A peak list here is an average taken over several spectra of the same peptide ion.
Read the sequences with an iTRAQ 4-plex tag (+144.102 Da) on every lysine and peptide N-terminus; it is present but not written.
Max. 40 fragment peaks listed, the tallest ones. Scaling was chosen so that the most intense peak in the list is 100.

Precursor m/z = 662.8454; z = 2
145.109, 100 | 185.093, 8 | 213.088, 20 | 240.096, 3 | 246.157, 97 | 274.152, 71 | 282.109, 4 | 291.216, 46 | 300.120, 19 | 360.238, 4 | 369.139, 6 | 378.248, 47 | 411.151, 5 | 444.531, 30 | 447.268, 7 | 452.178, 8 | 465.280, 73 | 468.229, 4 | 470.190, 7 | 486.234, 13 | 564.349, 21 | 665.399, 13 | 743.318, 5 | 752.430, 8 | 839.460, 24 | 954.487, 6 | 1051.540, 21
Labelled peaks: y1 +K 291.216, y2 +S 378.248, y3 +S 465.280, y4 +V 564.349, y5 +T 665.399, y6 +S 752.430, y7 +S 839.460, y8 +D 954.487, y9 +P 1051.540, b1 +E 274.152, b3 +PD 486.234, y2-H2O 360.238, y3-H2O 447.268, a1 246.157, int. PD-CO 185.093, int. PD 213.088, int. PDS-H2O 282.109, int. PDS 300.120, whole tag 145.109
Potential peptides:
1. EPDSSTVSSK (0.99)
Formula: C49[13C]6H93N13[15N]2O22
Calculated monoisotopic mass: 1323.6762 Da
Share of listed intensity explained: 90%
Bonds covered: 9 of 9
Order not shown by the fragments: none

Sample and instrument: This one is from Arabidopsis thaliana. Spectra were acquired by HCD fragmentation.